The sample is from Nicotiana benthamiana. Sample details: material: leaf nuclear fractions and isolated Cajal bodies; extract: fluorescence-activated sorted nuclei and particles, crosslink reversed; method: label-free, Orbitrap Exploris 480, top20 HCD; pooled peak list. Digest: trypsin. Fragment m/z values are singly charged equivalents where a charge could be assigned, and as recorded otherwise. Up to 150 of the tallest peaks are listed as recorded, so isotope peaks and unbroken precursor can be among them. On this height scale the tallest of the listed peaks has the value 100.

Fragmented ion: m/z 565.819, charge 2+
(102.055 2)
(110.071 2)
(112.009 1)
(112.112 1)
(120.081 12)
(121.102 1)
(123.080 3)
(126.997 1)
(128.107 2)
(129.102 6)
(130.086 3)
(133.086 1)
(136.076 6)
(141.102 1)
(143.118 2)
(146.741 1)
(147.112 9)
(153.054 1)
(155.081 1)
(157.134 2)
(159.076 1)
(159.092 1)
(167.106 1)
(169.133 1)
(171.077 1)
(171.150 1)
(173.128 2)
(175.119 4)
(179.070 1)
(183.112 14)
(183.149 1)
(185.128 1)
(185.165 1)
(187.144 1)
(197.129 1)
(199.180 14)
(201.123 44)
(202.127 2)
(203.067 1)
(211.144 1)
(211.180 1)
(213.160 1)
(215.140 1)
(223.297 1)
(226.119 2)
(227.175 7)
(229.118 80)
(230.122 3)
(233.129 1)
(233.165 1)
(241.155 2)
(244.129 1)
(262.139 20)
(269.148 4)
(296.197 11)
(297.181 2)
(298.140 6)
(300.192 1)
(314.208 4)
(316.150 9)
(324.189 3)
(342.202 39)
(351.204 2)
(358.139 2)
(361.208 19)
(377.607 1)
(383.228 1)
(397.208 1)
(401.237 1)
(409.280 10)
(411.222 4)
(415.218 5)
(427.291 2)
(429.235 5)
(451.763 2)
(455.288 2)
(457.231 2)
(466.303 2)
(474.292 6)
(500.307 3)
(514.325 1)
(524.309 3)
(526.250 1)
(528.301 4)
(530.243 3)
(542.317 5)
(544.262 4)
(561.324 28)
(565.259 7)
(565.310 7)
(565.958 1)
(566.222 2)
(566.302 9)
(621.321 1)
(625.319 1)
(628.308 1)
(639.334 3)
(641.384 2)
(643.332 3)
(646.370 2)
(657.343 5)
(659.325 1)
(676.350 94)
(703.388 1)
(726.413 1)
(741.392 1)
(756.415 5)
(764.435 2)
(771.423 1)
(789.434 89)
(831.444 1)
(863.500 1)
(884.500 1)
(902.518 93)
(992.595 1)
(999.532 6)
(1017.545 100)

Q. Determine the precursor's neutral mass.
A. It is 1129.623 Da, since (m/z − 1.00728) × 2 gives that value.

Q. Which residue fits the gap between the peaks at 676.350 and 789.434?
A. Difference 113.084, in line with leucine or isoleucine (L/I) (residue mass 113.084).

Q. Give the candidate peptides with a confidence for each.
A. IDLLDSLVDK - high, 99%

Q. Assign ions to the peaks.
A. 147.112 y1 | 262.139 y2 | 361.208 y3 | 474.292 y4 | 561.324 y5 | 676.350 y6 | 789.434 y7 | 902.518 y8 | 451.763 y8++ | 1017.545 y9 | 229.118 b2 | 342.202 b3 | 455.288 b4 | 657.343 b6 | 129.102 y1-H2O | 130.086 y1-NH3 | 244.129 y2-H2O | 659.325 y6-NH3 | 771.423 y7-H2O | 884.500 y8-H2O | 999.532 y9-H2O | 324.189 b3-H2O | 639.334 b6-H2O | 201.123 a2 | 314.208 a3 | 427.291 a4 | 185.165 int LV-CO | 199.180 int LL-CO | 203.067 int DS | 213.160 int LV | 227.175 int LL | 298.140 int LDS-H2O | 300.192 int SLV | 316.150 int LDS | 415.218 int DSLV | 429.235 int LLDS | 457.231 int DLLD | 202.127 a2 isotope | 230.122 b2 isotope